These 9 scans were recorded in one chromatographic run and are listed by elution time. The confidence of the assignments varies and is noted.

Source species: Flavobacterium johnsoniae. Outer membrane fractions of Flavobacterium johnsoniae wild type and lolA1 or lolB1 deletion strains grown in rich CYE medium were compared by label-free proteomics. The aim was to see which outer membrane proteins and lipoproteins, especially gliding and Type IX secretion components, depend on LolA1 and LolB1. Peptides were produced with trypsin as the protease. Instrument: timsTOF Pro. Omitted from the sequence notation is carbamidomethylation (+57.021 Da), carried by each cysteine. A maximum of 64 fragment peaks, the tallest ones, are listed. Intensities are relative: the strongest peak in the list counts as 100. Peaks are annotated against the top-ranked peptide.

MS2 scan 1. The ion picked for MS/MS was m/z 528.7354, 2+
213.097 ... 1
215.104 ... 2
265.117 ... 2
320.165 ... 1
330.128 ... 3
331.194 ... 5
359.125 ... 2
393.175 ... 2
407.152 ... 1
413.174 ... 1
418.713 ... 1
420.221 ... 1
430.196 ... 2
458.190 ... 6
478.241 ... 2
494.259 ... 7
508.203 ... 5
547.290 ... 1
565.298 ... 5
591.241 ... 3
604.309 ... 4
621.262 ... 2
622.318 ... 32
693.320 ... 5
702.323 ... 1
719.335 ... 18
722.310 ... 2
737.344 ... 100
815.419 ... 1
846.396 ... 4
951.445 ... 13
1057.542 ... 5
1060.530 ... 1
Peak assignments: nothing assigned
Call: unassigned

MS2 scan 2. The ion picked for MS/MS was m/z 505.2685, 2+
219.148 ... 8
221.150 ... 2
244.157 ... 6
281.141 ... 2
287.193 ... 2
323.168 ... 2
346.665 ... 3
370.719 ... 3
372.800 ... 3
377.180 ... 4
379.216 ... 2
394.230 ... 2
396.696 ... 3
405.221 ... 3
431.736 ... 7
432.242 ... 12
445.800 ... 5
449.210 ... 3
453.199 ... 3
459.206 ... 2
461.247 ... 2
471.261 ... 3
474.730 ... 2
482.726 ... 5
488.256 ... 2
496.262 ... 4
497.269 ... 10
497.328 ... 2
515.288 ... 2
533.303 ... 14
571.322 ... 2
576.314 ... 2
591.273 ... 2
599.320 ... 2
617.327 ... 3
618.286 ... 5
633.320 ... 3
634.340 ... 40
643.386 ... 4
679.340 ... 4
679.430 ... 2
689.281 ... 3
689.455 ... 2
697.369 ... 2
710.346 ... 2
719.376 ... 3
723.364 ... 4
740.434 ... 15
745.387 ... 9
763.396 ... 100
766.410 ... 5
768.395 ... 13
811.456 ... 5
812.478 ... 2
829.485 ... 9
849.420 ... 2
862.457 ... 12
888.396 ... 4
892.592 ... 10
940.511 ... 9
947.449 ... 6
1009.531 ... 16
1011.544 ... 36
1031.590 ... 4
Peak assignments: y4 = 533.303; y5 +T = 634.340; y6 +E = 763.396; y7 +V = 862.457; y7^2+ = 431.736; y4-H2O = 515.288; y5-NH3 = 617.327; y6-H2O = 745.387; a2 = 219.148; precursor-H2O^2+ = 496.262; precursor = 1009.531
Call: FVETTERK (0.85)

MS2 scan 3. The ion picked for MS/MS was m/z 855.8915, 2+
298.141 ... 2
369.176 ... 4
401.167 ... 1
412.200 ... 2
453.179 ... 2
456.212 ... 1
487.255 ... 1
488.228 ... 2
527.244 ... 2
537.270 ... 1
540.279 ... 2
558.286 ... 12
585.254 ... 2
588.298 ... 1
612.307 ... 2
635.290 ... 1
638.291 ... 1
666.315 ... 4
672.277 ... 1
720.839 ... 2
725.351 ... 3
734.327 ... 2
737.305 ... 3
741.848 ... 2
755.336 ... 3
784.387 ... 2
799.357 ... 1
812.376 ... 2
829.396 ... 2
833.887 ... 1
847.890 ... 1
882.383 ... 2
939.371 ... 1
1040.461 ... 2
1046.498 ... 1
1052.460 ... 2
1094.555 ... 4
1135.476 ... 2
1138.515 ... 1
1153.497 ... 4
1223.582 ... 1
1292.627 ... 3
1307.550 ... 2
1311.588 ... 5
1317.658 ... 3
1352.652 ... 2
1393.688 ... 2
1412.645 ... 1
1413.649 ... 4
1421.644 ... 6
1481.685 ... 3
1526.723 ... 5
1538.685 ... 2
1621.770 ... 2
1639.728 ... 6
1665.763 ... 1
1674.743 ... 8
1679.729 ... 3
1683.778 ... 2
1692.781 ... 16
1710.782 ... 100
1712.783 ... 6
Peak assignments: b12 = 1311.588; b14-H2O = 1421.644
Call: GDPDFVGHRSENAGPR (0.60)

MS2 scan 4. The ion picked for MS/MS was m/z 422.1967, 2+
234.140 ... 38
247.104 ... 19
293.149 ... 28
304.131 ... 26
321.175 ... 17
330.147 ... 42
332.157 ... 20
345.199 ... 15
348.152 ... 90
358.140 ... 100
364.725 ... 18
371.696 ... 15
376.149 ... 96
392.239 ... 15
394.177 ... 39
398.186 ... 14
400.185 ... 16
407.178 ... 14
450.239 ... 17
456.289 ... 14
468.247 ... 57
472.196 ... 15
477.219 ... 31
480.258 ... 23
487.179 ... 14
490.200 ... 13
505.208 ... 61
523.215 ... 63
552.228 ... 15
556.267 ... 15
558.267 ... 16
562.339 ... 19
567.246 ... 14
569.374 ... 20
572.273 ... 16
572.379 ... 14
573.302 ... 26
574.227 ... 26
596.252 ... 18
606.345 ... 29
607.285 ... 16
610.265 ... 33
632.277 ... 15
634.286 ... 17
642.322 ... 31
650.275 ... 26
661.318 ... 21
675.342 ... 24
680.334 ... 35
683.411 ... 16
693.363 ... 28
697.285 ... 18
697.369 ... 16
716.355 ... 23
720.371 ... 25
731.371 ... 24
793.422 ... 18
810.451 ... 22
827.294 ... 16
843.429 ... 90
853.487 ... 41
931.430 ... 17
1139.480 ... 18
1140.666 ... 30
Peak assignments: nothing assigned
Call: no peptide assigned

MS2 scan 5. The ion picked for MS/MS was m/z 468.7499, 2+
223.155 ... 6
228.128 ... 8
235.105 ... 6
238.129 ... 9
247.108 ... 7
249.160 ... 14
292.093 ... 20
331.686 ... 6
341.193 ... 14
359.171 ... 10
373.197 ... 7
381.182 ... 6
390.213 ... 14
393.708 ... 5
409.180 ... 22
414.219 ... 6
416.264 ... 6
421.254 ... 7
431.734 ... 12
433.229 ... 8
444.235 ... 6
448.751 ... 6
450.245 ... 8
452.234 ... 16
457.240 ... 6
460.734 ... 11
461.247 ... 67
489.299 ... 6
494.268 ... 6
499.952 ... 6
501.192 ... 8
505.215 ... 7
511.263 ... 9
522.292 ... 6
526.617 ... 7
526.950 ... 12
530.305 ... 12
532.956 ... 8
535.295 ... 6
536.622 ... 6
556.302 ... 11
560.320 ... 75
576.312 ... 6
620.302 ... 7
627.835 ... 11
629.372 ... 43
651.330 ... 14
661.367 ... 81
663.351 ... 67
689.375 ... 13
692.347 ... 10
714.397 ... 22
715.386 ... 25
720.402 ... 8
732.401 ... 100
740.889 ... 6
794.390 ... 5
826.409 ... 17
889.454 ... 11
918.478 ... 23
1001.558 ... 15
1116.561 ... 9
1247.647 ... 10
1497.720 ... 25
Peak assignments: y3 +NTR = 390.213; y4 +A = 461.247; y5 +V = 560.320; y6 +T = 661.367; y7 +A = 732.401; y7-H2O = 714.397; y7-NH3 = 715.386; y8-NH3^2+ = 431.734; b4-H2O = 359.171
Call: GFATVANTR (0.90)

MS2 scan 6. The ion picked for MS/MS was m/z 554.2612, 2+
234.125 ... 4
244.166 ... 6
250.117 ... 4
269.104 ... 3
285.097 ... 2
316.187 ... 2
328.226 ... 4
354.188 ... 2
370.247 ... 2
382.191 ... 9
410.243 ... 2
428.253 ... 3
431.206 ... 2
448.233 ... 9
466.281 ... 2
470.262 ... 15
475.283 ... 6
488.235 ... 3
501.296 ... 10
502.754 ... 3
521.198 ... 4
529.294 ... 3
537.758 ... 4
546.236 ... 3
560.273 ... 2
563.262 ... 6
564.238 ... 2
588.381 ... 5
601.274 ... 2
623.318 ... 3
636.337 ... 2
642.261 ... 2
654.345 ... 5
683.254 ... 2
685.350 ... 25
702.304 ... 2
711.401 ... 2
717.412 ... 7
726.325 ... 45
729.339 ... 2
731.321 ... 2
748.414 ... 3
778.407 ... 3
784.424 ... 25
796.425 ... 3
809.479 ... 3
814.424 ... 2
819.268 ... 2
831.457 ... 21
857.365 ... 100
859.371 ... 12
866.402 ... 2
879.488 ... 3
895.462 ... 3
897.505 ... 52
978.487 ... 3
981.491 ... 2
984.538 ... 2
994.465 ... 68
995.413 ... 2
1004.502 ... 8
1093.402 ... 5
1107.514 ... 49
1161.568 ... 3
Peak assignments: y3 +CLR = 448.233; y4 +D = 563.262; y5 +Y = 726.325; y6 +M = 857.365; b3 +LHM = 382.191; y3-NH3 = 431.206; y4-NH3 = 546.236; precursor = 1107.514
Call: LHMYDCLR (0.75)

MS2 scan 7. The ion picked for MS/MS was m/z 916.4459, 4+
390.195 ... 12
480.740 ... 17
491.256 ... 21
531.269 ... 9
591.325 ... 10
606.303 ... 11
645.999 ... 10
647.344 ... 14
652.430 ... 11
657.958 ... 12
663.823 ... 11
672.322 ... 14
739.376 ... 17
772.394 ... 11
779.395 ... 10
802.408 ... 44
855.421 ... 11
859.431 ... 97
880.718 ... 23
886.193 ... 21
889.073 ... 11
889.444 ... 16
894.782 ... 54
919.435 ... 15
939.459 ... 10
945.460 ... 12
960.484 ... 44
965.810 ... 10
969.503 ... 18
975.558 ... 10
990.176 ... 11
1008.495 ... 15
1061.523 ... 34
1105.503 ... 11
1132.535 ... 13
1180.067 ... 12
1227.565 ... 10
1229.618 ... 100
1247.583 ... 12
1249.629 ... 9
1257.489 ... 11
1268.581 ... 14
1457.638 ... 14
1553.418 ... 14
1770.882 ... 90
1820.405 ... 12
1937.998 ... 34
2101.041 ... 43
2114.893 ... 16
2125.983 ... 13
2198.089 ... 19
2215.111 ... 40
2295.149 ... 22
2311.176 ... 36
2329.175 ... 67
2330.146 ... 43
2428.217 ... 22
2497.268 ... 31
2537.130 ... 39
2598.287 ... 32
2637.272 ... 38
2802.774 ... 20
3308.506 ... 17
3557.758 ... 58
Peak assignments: nothing assigned
Call: not identified

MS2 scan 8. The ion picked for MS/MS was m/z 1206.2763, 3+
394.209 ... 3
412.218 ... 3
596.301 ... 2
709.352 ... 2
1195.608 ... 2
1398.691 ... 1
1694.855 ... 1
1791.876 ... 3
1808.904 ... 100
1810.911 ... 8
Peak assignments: nothing assigned
Call: no peptide assigned

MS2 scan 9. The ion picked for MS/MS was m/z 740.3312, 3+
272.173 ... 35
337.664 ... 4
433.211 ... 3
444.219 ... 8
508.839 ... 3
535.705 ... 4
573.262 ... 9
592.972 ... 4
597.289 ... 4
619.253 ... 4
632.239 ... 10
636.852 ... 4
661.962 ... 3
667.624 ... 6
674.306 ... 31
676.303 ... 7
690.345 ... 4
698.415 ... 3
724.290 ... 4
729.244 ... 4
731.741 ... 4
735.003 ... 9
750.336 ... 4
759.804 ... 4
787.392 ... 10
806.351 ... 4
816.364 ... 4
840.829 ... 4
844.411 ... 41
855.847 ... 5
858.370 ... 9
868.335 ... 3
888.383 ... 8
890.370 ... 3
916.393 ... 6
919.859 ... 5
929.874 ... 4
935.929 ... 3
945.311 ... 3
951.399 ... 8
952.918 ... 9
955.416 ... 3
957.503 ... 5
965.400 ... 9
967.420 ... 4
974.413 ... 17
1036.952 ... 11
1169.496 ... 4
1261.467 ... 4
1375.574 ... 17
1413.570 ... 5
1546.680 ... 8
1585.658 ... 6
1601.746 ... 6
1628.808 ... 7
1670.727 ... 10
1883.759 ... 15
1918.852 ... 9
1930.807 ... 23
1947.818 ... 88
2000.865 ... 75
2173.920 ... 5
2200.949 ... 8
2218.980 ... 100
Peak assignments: nothing assigned
Call: not identified